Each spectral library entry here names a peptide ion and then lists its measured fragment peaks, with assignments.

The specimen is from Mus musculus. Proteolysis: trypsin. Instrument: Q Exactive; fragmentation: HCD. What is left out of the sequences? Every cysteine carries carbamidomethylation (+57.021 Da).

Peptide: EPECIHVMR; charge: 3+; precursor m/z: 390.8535
84.045 / 430 [Imm-E-18]
84.081 / 90
86.097 / 491 [Imm-L/I]
102.055 / 409 [a1]
110.072 / 377 [Imm-H]
119.082 / 157
120.081 / 139
129.066 / 118
129.103 / 78
133.043 / 70 [Imm-C(cam)]
136.076 / 94
147.113 / 92
149.024 / 1000
158.093 / 50 [y1-17]
167.034 / 255
175.119 / 241 [y1]
181.097 / 613
209.092 / 372 [b2-18]
230.114 / 73
244.075 / 50
246.128 / 143
251.150 / 52 [IH internal]
271.647 / 426 [y4^2+]
272.070 / 81 [EC-18 internal]
290.081 / 57 [EC internal]
306.160 / 191 [y2]
328.190 / 120 [y5^2+]
341.835 / 58
347.838 / 121 [y8^3+]
351.167 / 80
399.691 / 52 [y6-17^2+]
405.229 / 310 [y3]
408.205 / 183 [y6^2+]
435.272 / 47
463.721 / 372 [y7-18^2+]
472.726 / 72 [y7^2+]
522.212 / 59
542.288 / 342 [y4]
550.300 / 198
655.369 / 68 [y5]
Probability: 0.99

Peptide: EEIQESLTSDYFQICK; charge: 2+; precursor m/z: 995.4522
147.113 / 249 [y1]
173.129 / 255 [SL-28 internal]
187.145 / 564
201.124 / 359 [SL internal]
231.098 / 348 [a2]
240.098 / 216 [QE-18 internal]
241.082 / 397 [b2-18]
242.151 / 586 [IQ internal]
258.109 / 542 [QE internal]
259.092 / 994 [b2]
300.193 / 240
307.144 / 792 [y2]
326.172 / 271
332.193 / 192
354.167 / 302 [b3-18]
371.193 / 343 [EIQ internal]
372.177 / 379 [b3]
420.229 / 495 [y3]
433.240 / 273
548.288 / 375 [y4]
629.282 / 227 [b5]
649.311 / 307
677.337 / 281
680.296 / 191
695.357 / 418 [y5]
698.289 / 197 [b6-18]
796.388 / 303
800.871 / 191 [y13-18^2+]
837.412 / 195
849.424 / 282
858.424 / 344 [y6]
1060.474 / 583 [y8]
1161.520 / 920 [y9]
1274.617 / 476 [y10]
1361.644 / 1000 [y11]
1490.677 / 616 [y12]
1491.700 / 552
1601.702 / 300 [y13-17]
1618.738 / 241 [y13]
1775.769 / 277
Probability: 0.90